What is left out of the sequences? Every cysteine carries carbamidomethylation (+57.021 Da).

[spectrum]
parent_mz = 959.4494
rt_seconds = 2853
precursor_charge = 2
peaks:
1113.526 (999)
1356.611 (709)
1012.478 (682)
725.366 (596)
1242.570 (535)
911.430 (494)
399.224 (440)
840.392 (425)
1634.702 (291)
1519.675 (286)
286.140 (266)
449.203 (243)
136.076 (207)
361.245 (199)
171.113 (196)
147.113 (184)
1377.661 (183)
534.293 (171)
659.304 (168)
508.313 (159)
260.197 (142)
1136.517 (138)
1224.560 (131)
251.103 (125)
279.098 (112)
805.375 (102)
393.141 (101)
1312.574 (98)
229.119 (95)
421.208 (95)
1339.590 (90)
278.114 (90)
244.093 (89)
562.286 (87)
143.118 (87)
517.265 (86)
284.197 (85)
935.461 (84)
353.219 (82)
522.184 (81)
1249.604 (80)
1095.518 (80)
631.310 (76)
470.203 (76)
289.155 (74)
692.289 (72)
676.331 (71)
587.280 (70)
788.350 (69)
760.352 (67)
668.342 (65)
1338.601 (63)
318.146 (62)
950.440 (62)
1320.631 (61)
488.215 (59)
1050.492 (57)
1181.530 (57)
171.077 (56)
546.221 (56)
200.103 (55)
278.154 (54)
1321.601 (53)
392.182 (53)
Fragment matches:
| m/z | ion |
|---|---|
| 147.113 | y1 +K |
| 260.197 | y2 +L |
| 361.245 | y3 +T |
| 508.313 | y4 +F |
| 668.342 | y5 +C |
| 725.366 | y6 +G |
| 840.392 | y7 +D |
| 911.430 | y8 +A |
| 1012.478 | y9 +T |
| 1113.526 | y10 +T |
| 1242.570 | y11 +E |
| 1356.611 | y12 +N |
| 1519.675 | y13 +Y |
| 1634.702 | y14 +D |
| 171.113 | b2 +LG |
| 284.197 | b3 +I |
| 399.224 | b4 +D |
| 562.286 | b5 +Y |
| 676.331 | b6 +N |
| 805.375 | b7 +E |
| 1095.518 | y10-H2O |
| 1224.560 | y11-H2O |
| 1338.601 | y12-H2O |
| 1339.590 | y12-NH3 |
| 659.304 | b6-NH3 |
| 788.350 | b7-NH3 |
| 143.118 | a2 |
| 534.293 | a5 |
| 950.440 | prec-H2O^2 |
| 229.119 | int ID |
| 244.093 | int NE |
| 251.103 | int DY-CO |
| 278.114 | int YN |
| 279.098 | int DY |
| 286.140 | int GID |
| 392.182 | int IDY |
| 393.141 | int DYN |
| 449.203 | int GIDY |
| 522.184 | int DYNE |
| 136.076 | imm Y |
Best hit: LGIDYNETTADGCFTLK (99%)
Calculated monoisotopic mass: 1916.8826 Da | Matched intensity: 83% | Bond coverage: 15 of 16 | Protein's organism: Cupriavidus necator | Order not fixed by the main ion series: L1-G2

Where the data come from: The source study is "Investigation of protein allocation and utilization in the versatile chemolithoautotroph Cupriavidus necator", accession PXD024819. The sample was taken from Cupriavidus necator H16. Digestion: trypsin. Mass spectrometer: Q Exactive HF. Fragmentation method: HCD.